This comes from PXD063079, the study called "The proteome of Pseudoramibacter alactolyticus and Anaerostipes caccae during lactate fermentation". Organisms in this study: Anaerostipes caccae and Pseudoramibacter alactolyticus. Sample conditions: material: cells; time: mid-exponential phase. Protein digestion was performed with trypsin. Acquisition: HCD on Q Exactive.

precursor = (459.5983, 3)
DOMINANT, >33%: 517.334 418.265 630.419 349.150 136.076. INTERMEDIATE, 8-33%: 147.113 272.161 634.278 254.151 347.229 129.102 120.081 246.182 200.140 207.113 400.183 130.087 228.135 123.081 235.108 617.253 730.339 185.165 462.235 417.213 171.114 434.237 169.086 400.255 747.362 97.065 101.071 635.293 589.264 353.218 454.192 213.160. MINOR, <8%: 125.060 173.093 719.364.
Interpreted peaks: 517.334 -> y5, 418.265 -> y4, 630.419 -> y6, 349.150 -> b3, 136.076 -> imm Y, 147.113 -> y1, 272.161 -> int(VAT), 634.278 -> b6, 254.151 -> int(VAT-H2O), 347.229 -> y3, 129.102 -> y1-H2O, 246.182 -> y2, 200.140 -> int(NI-CO), 207.113 -> a2, 400.183 -> int(NIGD), 130.087 -> y1-NH3, 228.135 -> int(NI), 235.108 -> b2, 617.253 -> b6-NH3, 730.339 -> b7-NH3, 185.165 -> int(IV-CO), 462.235 -> b4, 171.114 -> int(IG), 434.237 -> a4, 400.255 -> y4-H2O, 747.362 -> b7, 213.160 -> int(IV), 173.093 -> int(AT)
Best match: YANIGDIIVATVK [99%]
Elemental formula: C63H105N15O19
Calculated monoisotopic mass: 1375.7711 Da
Matched intensity: 84%
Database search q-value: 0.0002
From protein: Large ribosomal subunit protein uL14 (rplN, B0MGU7)
Organism: Anaerostipes caccae
Neutral mass: 1375.773 Da
Residues the ladder does not order: Y1-A2, G5-D6